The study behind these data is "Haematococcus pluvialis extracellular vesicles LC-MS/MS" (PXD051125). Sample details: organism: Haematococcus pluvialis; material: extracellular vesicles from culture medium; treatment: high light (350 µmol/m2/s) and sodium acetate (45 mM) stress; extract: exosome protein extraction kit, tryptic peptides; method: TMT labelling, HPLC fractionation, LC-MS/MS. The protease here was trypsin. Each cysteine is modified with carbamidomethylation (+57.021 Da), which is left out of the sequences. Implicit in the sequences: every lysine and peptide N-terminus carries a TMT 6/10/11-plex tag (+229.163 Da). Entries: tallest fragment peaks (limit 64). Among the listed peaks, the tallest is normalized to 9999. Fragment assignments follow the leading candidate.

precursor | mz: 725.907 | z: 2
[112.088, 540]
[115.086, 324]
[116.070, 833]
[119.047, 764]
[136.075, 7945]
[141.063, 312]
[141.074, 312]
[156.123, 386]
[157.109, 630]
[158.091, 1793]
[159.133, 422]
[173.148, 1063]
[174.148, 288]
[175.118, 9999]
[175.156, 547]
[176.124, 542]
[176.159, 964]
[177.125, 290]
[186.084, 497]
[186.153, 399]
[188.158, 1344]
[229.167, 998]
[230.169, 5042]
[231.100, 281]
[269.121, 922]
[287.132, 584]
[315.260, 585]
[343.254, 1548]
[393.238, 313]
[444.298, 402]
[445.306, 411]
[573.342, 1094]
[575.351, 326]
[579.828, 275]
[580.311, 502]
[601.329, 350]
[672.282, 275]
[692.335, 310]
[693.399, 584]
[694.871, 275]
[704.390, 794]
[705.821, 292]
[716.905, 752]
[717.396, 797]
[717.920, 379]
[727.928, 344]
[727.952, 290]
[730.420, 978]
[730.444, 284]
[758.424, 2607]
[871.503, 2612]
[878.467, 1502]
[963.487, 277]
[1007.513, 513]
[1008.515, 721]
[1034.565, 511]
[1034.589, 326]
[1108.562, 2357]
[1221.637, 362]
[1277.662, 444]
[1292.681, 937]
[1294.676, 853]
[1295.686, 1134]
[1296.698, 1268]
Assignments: 175.118: y1 +R; 580.311: y4 +YIE; 693.399: y5 +I; 878.467: y7 +GQ; 1007.513: y8 +E; 1108.562: y9 +T; 343.254: b1 +I; 444.298: b2 +T; 573.342: b3 +E; 758.424: b5 +GQ; 871.503: b6 +I; 1034.565: b7 +Y; 157.109: y1-H2O; 158.091: y1-NH3; 287.132: y2-NH3; 315.260: a1; 716.905: precursor-H2O++; 717.396: precursor-NH3++; 112.088: imm R-NH3; 136.075: imm Y; 230.169: cleaved tag; 176.124: y1 isotope
Suggested sequence: ITEGQIYIER
Posterior probability: 99%
Chemical formula: C62[13C]4H108N15[15N]O20
Matched intensity: 65%
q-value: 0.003
Measured neutral mass: 1449.799 Da
Peptide ends: one end was not made by the enzyme
Order taken from the database: G4-Q5, I8-E9